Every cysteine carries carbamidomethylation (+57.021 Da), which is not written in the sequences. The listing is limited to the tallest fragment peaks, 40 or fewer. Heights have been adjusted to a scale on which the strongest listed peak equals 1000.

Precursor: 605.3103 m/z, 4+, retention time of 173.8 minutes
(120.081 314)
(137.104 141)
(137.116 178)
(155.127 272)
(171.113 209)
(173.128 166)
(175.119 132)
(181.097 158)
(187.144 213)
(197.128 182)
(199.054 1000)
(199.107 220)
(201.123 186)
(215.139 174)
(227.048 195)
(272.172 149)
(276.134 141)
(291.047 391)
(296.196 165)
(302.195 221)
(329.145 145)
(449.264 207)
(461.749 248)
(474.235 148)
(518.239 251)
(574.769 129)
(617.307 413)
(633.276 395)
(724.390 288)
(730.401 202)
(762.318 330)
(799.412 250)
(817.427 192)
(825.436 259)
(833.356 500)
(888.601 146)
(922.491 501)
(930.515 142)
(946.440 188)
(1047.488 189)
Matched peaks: 175.119 [y1 +R], 272.172 [y2 +P], 633.276 [y5 +SNC], 762.318 [y6 +E], 833.356 [y7 +A], 946.440 [y8 +I], 1047.488 [y9 +T], 518.239 [b4], 617.307 [b5 +V], 817.427 [b7 +LS], 930.515 [b8 +I], 799.412 [b7-H2O], 329.145 [VND internal]
Ranking: {"M[+15.9949]RDVVLSIVNDLTIAESNCPR": "firm, 99%"}
Elemental formula: C100H172N30O35S2
Calculated monoisotopic mass: 2417.2043 Da
Error: +3.2 ppm
Cleavages seen: 11 of 20
From protein: Collagen alpha-3(VI) chain (COL6A3, P12111)
Protein's organism: Homo sapiens
Observed mass: 2417.212 Da

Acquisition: Material from Homo sapiens was analysed. The sample: material: breast tumour tissue (FFPE) spiked with super-SILAC mix. Digestion was done with trypsin. The data were collected using HCD fragmentation.